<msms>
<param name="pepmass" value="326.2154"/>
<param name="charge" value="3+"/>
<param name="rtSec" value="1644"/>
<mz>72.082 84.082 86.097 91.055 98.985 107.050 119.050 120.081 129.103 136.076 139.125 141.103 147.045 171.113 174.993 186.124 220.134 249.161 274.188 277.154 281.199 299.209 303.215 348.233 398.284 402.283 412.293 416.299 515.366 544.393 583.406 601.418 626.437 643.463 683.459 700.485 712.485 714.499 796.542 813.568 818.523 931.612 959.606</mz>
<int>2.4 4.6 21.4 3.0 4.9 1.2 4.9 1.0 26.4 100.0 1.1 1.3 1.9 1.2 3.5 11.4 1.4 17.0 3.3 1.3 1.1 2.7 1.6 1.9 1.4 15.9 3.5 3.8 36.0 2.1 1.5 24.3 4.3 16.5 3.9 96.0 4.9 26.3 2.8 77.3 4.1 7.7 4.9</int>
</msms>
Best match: YLGKIKRV
Estimated confidence: 99%
Alternatives: nothing close
Modified residues: none; Formula: C46H81N13O10; Theoretical neutral mass: 975.6229 Da; Precursor error: +1.5 ppm; Explained intensity: 76%; Bonds covered: 6 of 7; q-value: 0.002; Protein: PHD finger protein 19 (PHF19, Q5T6S3); Position in protein: 56-63; Residues whose order the peaks leave open: R7-V8
Annotation: 136.076 (Imm-Y), 700.485 (y6), 813.568 (y7), 515.366 (y4), 86.097 (Imm-L/I), 249.161 (a2), 643.463 (y5), 402.283 (y3), 186.124 (internal-GK), 84.082 (Imm-K-17), 626.437 (y5-17), 683.459 (y6-17), 412.293 (internal-LGKI), 274.188 (y2), 796.542 (y7-17), 299.209 (internal-LGK), 72.082 (Imm-V), 277.154 (b2), 171.113 (internal-LG)

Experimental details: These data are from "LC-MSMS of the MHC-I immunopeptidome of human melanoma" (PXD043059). Taxon: Homo sapiens. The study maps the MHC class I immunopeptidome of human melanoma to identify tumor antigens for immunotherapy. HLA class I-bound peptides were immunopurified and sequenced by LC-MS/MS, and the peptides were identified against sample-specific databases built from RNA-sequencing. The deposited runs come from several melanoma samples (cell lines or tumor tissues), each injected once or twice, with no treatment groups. Sample details: extract: MHC class I immunoprecipitated peptides. The experiment did not involve protease digestion of the sample. Data acquired on orbitrap.